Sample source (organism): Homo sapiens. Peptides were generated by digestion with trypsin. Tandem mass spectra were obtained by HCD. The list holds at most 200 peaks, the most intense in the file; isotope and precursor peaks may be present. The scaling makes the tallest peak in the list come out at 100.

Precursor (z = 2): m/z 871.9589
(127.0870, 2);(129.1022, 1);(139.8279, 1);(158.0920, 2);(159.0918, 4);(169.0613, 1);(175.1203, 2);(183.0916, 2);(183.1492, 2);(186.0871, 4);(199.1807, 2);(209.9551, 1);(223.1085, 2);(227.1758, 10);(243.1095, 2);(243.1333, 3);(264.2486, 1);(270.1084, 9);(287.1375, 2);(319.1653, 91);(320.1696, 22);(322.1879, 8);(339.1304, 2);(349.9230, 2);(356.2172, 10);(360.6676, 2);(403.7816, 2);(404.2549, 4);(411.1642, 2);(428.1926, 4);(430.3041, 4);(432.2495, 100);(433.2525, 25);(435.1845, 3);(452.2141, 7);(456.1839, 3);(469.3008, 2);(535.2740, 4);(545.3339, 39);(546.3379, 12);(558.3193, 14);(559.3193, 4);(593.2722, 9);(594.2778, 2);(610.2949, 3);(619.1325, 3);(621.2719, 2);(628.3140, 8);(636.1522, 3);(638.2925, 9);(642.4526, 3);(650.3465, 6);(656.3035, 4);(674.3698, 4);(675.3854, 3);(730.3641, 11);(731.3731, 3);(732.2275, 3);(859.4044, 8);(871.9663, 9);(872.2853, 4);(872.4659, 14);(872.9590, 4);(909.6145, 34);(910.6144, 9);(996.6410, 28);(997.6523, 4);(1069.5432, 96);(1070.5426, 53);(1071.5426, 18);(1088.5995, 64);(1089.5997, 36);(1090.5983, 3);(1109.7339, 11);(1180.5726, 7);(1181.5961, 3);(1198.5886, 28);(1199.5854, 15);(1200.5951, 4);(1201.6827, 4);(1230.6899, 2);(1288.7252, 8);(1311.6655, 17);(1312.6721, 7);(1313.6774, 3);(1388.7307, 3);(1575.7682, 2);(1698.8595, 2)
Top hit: [Acetyl]-YLLLEPLEGDHVFR
Estimated confidence: almost certain
Theoretical neutral mass: 1741.9039 Da
Error: -0.4 ppm
Matched intensity: 63%
Bond coverage: 9 of 13
From protein: Tribbles homolog 2 (TRIB2, Q92519)
Protein's organism: Homo sapiens
Stretches of unproven order: Y1-L2, P6-L7, G9-D10, H11-V12
Fragment ions: [(158.0920, "y1-NH3"), (175.1203, "y1"), (199.1807, "int LL-CO"), (227.1758, "int LL"), (243.1333, "int LE"), (319.1653, "b2"), (320.1696, "b2 13C"), (322.1879, "y2"), (356.2172, "int LLE"), (404.2549, "a3"), (432.2495, "b3"), (433.2525, "b3 13C"), (469.3008, "int LLLE"), (535.2740, "y9²⁺"), (545.3339, "b4"), (546.3379, "b4 13C"), (558.3193, "y4"), (559.3193, "y4 13C"), (674.3698, "b5"), (730.3641, "y6"), (731.3731, "y6 13C"), (859.4044, "y7"), (1069.5432, "y9"), (1070.5426, "y9 13C"), (1071.5426, "y9 13C2"), (1180.5726, "y10-H2O"), (1198.5886, "y10"), (1199.5854, "y10 13C"), (1200.5951, "y10 13C2"), (1311.6655, "y11"), (1312.6721, "y11 13C"), (1313.6774, "y11 13C2")]
Probable second peptide in the scan: GPDWSIPILDFVEQK, 2+, precursor 872.45. Ions: b3 270.1084, y5 650.3465, b6 656.3035, y9 1088.5995, y10 1201.6827